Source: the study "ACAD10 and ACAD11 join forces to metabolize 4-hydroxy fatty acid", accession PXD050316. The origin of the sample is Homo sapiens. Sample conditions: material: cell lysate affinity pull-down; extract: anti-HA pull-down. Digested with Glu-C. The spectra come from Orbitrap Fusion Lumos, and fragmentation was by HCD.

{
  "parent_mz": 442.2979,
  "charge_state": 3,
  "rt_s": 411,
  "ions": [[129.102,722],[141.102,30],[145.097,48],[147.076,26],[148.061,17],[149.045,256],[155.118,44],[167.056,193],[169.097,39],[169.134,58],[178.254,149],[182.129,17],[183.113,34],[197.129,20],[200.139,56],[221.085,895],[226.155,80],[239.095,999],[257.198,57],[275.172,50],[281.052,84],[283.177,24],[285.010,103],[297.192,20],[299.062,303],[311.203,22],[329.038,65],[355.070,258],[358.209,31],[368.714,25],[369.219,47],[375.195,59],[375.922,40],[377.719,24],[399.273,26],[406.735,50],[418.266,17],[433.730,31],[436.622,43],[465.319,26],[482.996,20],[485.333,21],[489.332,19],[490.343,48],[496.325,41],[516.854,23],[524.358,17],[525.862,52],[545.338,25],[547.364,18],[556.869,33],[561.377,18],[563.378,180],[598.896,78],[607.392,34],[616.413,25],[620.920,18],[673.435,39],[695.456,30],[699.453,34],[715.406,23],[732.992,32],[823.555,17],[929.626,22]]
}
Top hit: KAPVKKKAAKKAG
Assignment confidence: probable
Molecular formula: C60H113N19O14 | Precursor error: +0.3 ppm | Share of listed intensity explained: 13% | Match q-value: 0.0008 | Taxon: Homo sapiens | Neutral mass: 1323.872 Da
Assignments:
147.076,y2
182.129,b2-H2O
183.113,b2-NH3
200.139,b2
275.172,y3
297.192,b3
375.922,y11^3
436.622,precursor-NH3^3
465.319,y9^2
516.854,b10-H2O^2
524.358,b5
525.862,b10^2
545.338,y6
563.378,y11^2
598.896,y12^2
673.435,y7
929.626,y9